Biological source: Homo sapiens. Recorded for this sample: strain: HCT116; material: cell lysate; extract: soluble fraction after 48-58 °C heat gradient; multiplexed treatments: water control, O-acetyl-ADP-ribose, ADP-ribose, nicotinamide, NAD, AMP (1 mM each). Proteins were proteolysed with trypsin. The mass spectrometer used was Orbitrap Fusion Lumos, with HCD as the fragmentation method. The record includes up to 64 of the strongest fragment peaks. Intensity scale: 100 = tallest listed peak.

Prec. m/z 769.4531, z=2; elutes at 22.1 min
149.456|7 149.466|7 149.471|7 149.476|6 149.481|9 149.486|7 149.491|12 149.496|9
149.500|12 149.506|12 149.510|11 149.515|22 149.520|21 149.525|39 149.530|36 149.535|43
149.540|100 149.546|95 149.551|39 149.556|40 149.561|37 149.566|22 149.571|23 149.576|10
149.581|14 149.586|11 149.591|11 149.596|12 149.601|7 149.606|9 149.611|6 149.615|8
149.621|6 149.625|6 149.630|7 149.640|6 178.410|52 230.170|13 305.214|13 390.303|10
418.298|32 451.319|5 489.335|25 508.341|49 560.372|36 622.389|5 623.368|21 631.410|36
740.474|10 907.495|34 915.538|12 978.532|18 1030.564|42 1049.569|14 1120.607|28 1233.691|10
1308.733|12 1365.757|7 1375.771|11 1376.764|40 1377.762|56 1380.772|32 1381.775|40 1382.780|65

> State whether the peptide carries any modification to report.
Yes. To report: a TMTpro tag on the N-terminus and a TMTpro tag on K9.

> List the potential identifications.
(+304.21)-LAAAHFDGK(+304.21) (99%)

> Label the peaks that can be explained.
508.341,y2+
1030.564,b7+
631.410,b4+
560.372,b3+
907.495,y5+
418.298,b1+
1120.607,y8+
489.335,b2+
623.368,y3+
978.532,y6+
1049.569,y7+
305.214,intact tag
915.538,b6+
390.303,a1+
451.319,y1+

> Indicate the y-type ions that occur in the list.
y1, y2, y3, y5, y6, y7 and y8.

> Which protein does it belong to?
NmrA-like family domain-containing protein 1 (NMRAL1, Q9HBL8), residues 125 to 133.

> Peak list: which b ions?
b1, b2, b3, b4, b6 and b7.